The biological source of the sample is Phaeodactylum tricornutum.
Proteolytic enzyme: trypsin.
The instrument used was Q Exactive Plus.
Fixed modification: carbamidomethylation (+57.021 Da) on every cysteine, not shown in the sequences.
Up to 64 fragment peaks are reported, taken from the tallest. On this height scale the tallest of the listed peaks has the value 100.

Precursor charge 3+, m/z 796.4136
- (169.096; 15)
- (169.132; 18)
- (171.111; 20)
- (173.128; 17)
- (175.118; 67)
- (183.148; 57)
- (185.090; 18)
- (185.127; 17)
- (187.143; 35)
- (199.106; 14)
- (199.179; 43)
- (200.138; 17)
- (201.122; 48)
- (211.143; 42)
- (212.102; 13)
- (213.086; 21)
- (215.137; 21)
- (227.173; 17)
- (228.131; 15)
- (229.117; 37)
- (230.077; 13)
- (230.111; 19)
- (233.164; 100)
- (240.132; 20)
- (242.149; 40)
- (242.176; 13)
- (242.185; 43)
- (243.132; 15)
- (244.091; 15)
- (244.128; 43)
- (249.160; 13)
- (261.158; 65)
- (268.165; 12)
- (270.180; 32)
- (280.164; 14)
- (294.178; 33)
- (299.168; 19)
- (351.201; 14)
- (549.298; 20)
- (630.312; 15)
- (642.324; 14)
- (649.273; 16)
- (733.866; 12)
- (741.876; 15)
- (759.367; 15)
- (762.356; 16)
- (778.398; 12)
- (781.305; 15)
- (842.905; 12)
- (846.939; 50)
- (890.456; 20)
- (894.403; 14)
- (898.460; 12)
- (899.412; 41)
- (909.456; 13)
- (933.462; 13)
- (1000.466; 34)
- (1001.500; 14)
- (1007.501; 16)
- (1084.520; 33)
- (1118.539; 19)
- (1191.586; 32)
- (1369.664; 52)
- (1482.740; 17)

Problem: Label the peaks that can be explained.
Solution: 175.118 [y1] | 649.273 [y5] | 762.356 [y6] | 899.412 [y7] | 1000.466 [y8] | 1369.664 [y12] | 1482.740 [y13] | 741.876 [y13²⁺] | 846.939 [y15²⁺] | 890.456 [y16²⁺] | 261.158 [b2] | 233.164 [a2] | 299.168 [int(LGQ)]

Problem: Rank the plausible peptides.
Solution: FLEAFSPILGQALTHICQADR
Est. probability: 0.99